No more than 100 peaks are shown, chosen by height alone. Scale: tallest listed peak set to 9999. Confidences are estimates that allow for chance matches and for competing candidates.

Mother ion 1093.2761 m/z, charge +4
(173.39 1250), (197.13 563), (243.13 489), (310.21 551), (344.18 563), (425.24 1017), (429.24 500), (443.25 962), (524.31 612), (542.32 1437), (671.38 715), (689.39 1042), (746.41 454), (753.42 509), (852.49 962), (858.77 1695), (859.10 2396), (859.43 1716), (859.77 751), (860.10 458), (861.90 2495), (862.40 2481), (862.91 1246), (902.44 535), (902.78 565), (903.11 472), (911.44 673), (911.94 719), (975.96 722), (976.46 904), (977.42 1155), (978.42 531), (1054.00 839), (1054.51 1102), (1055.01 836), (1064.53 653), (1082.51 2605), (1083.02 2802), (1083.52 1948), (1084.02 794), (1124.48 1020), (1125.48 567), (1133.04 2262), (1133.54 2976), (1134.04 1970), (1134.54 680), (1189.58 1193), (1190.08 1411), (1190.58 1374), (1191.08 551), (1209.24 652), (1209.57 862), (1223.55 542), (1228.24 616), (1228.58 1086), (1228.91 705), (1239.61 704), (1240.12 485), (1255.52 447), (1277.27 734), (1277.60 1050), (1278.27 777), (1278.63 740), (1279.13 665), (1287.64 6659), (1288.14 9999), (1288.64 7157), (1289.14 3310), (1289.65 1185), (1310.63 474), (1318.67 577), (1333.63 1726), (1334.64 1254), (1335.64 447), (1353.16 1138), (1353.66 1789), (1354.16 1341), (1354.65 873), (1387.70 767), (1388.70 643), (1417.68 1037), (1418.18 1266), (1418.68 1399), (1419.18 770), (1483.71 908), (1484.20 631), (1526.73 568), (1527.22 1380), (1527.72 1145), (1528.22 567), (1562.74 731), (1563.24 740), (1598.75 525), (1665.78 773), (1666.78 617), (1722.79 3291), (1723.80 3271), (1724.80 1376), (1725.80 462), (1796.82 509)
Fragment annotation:
int. PV: 197.13
b2: 243.13
int. PVL: 310.21
b3: 344.18
b4-H2O: 425.24
int. ETVV: 429.24
b4: 443.25
b5-H2O: 524.31
b5: 542.32
b6-H2O: 671.38
b6: 689.39
b7: 746.41
y23 3+: 858.77
y23 3+ isotope: 859.10
y23 3+ 2nd isotope: 859.43
y23 3+ 3rd isotope: 859.77
y14 2+: 861.90
y14 2+ isotope: 862.40
y14 2+ 2nd isotope: 862.91
y24 3+: 902.44
y24 3+ isotope: 902.78
y24 3+ 2nd isotope: 903.11
y15 2+: 911.44
y15 2+ isotope: 911.94
y16 2+: 975.96
y16 2+ isotope: 976.46
y18 2+: 1054.00
y18 2+ isotope: 1054.51
y18 2+ 2nd isotope: 1055.01
y8: 1064.53
y19 2+: 1082.51
y19 2+ isotope: 1083.02
y19 2+ 2nd isotope: 1083.52
y19 2+ 3rd isotope: 1084.02
y20 2+: 1133.04
y20 2+ isotope: 1133.54
y20 2+ 2nd isotope: 1134.04
y20 2+ 3rd isotope: 1134.54
y21 2+: 1189.58
y21 2+ isotope: 1190.08
y21 2+ 2nd isotope: 1190.58
y21 2+ 3rd isotope: 1191.08
y23-H2O 2+: 1278.63
y23-H2O 2+ isotope: 1279.13
y23 2+: 1287.64
y23 2+ isotope: 1288.14
y23 2+ 2nd isotope: 1288.64
y23 2+ 3rd isotope: 1289.14
b13: 1318.67
y11: 1333.63
y11 isotope: 1334.64
y11 2nd isotope: 1335.64
y24 2+: 1353.16
y24 2+ isotope: 1353.66
y24 2+ 2nd isotope: 1354.16
b14-H2O: 1387.70
b14-H2O isotope: 1388.70
y25 2+: 1417.68
y25 2+ isotope: 1418.18
y25 2+ 2nd isotope: 1418.68
y25 2+ 3rd isotope: 1419.18
y27 2+: 1526.73
y27 2+ isotope: 1527.22
y27 2+ 2nd isotope: 1527.72
y27 2+ 3rd isotope: 1528.22
b16: 1665.78
b16 isotope: 1666.78
y14: 1722.79
y14 isotope: 1723.80
y14 2nd isotope: 1724.80
y14 3rd isotope: 1725.80
b17: 1796.82
Peptide: IETVVFGPADFAASMEMPVLTGGVEVPEYPGDHFHYVFSK (99%)
Mods: none; Elemental formula: C203H293N45O59S2; Monoisotopic mass: 4369.0752 Da; Precursor mass error: +0.0 ppm; Intensity explained: 83%; Bonds covered: 19 of 39; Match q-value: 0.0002; Neutral mass: 4369.075 Da; Residues the ladder does not order: I1-E2, P8-A13, S14-M15, P18-V19, G23-V24, P27-Y29, P30-D32, H33-K40

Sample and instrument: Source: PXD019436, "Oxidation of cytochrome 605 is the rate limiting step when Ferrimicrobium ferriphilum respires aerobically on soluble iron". Sample organism: Ferrimicrobium acidiphilum DSM 19497. Experimental condition: run type: fraction series; strain: DSM 19497; material: cells; fraction: basic reverse phase fraction 03. Cleaved with trypsin. Spectra were recorded on Orbitrap Fusion using HCD fragmentation.